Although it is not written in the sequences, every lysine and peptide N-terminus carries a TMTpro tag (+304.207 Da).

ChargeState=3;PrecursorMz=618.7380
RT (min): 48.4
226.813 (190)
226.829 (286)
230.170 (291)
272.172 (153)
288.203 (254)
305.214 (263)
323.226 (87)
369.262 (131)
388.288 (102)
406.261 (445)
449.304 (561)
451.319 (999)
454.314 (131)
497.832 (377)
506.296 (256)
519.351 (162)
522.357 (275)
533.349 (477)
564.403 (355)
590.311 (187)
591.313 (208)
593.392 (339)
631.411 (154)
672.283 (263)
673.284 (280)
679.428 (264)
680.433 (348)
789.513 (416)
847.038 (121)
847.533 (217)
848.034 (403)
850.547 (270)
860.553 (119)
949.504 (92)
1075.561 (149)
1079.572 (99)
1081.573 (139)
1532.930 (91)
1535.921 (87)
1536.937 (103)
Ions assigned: 451.32 -> y(1) +K, 522.36 -> y(2) +A, 593.39 -> y(3) +A, 789.51 -> y(5) +PV, 860.55 -> y(6) +A, 369.26 -> b(1)++ +K, 454.31 -> b(3)++ +VA, 497.83 -> b(4)++ +S, 533.35 -> b(5)++ +A, 631.41 -> b(7)++ +PV, 305.21 -> intact tag
Match: KVASAPVAAK 99%
PTMs: only the fixed ones; Chemical formula: C66[13C]21H151N15[15N]6O21; Error: +0.1 ppm; Share of listed intensity explained: 36%; Bond coverage: 7 of 9; From protein: Uncharacterized protein (Bd0217, Q6MR80); Residues: 27-36; Observed mass: 1853.192 Da; Order not fixed by the main ion series: V2-A3, P6-V7

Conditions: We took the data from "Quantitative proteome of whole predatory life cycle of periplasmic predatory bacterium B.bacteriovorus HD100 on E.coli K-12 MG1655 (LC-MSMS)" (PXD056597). Sampled organism(s): Bdellovibrio bacteriovorus HD100. Recorded for this sample: strain: HD100 and K-12 MG1655; material: cell pellet; genotype: wild type; medium: Ca/HEPES buffer. Proteins were proteolysed with trypsin. The mass spectrometer used for acquisition was Orbitrap Fusion Lumos.